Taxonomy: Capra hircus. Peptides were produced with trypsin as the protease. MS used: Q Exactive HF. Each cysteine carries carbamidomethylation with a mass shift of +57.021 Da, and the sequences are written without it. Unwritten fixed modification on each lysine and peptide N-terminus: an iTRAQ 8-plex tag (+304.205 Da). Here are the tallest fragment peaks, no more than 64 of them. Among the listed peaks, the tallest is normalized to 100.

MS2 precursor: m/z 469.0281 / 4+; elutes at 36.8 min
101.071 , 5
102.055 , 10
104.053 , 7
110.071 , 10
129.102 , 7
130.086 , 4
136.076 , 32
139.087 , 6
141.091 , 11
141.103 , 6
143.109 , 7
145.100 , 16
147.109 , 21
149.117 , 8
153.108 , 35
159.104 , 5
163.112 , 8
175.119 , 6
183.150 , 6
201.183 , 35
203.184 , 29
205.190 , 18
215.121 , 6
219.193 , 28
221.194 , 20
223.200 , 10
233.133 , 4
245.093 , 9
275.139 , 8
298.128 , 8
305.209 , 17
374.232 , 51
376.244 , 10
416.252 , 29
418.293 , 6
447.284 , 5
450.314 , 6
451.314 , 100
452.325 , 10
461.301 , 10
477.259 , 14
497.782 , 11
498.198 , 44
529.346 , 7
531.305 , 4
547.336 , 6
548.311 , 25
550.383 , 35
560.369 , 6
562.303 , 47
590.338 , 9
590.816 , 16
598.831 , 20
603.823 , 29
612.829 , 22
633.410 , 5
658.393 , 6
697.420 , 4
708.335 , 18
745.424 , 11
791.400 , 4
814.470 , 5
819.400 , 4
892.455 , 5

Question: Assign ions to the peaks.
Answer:
| m/z | ion |
|---|---|
| 451.314 | y1 |
| 550.383 | y2 |
| 376.244 | b1 |
| 447.284 | b2 |
| 560.369 | b3 |
| 416.252 | b5^2 |
| 497.782 | b6^2 |
| 562.303 | b7^2 |
| 612.829 | b8^2 |
| 814.470 | b5-NH3 |
| 603.823 | b8-H2O^2 |
| 102.055 | imm E |
| 136.076 | imm Y |
| 305.209 | cleaved tag |

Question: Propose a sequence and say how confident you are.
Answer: AALRDYETVVK [near certain, 99%]